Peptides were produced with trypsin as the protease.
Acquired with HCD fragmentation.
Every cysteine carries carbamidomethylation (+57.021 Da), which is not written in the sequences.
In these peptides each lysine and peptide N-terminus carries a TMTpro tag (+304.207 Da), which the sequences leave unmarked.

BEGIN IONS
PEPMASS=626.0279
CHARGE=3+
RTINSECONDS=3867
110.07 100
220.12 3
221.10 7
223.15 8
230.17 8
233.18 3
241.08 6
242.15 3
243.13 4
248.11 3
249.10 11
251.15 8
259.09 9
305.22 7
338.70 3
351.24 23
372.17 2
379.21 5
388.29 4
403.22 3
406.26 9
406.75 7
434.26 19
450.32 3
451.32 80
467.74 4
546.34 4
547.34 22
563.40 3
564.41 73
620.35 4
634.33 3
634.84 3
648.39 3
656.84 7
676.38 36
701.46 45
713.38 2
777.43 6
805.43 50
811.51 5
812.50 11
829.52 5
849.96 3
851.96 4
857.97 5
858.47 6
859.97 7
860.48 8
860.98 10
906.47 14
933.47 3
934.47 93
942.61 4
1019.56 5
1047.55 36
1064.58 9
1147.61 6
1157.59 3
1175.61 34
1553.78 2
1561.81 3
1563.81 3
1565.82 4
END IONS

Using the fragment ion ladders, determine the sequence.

The precursor is at m/z 626.0279, its charge is 3+, and its neutral mass is 1875.062 Da.

y ions: C-terminus first, starting mass water plus a proton (19.018):
y1 451.32: +432.30 = K(+304.21)
y2 564.41: +113.09 = L/I
y3 701.46: +137.05 = H
y4 829.52: +128.06 = Q
y5 942.61: +113.09 = L/I
Spacing between the final y ion and MH+: 933.46 = a gap, left open

b series, read from the N-terminus, beginning at a proton (1.007):
b1 434.26: +433.25 = E with the terminal +304.21
b2 547.34: +113.08 = L/I
b3 676.38: +129.04 = E
b4 805.43: +129.05 = E
b5 934.47: +129.04 = E
b6 1047.55: +113.08 = L/I
b7 1175.61: +128.06 = Q
Taking water and the last b ion from MH+ leaves 682.45 = a gap, left open

The peptide that matches is ELEEELQHLK, with a calculated mass of 1875.060 Da. Caveat: nothing in these steps tells L from I.

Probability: 0.99
Ions assigned: immonium H = 110.07, b5 = 934.47, y1 = 451.32, y2 = 564.41, b4 = 805.43, y3 = 701.46, b3 = 676.38, b6 = 1047.55, b7 = 1175.61, y3^2 = 351.24, b2 = 547.34, b1 = 434.26, a5 = 906.47, y4-17 = 812.50, internal EE = 259.09, a1 = 406.26, internal HL-28 = 223.15, internal HL = 251.15, b8^2 = 656.84, cleaved tag = 305.22, y4-17^2 = 406.75, a4 = 777.43, internal EE-18 = 241.08, a7 = 1147.61, y4 = 829.52, a6 = 1019.56, y4-18 = 811.51, internal LQH = 379.21, precursor-17^3 = 620.35, y5 = 942.61, internal LE = 243.13, a3 = 648.39, internal LQ = 242.15, b9^2 = 713.38, internal LEE = 372.17